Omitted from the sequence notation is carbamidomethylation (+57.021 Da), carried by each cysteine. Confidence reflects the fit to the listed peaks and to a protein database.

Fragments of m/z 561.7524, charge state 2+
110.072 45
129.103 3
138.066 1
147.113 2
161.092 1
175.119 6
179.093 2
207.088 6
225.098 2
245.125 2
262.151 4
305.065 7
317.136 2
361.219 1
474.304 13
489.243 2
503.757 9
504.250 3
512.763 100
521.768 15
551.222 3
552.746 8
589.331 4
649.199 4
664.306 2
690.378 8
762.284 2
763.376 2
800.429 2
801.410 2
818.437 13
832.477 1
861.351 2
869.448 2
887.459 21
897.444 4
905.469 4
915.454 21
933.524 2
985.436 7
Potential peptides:
#1 HS[Phospho]QTDLVSR | 99%
PTMs: phosphorylation on S2 | Formula: C42H72N15O19P | Calculated mass: 1121.4867 Da | Cleavages seen: 8 of 8 | Protein: Tumor protein p53-inducible protein 11 (Trp53i11, Q4QQM4) | Protein positions: 13-21 | Organism: Mus musculus | Residues whose order the peaks leave open: none
Explained peaks: 175.119: y1; 262.151: y2; 361.219: y3; 474.304: y4; 589.331: y5; 690.378: y6; 818.437: y7; 985.436: y8; 305.065: b2; 649.199: b5; 762.284: b6; 861.351: b7; 245.125: y2-NH3; 800.429: y7-H2O; 801.410: y7-NH3; 887.459: y8-H3PO4; 207.088: b2-H3PO4; 551.222: b5-H3PO4; 664.306: b6-H3PO4; 763.376: b7-H3PO4; 512.763: precursor-H3PO4++; 552.746: precursor-H2O++; 110.072: H immonium

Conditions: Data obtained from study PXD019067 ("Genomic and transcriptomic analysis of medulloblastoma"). Species sampled: Mus musculus. Sample details: material: cerebellar neural progenitor cells (primary culture); extract: phosphopeptides. The proteins underwent trypsin digestion. Spectra from LTQ Orbitrap Elite.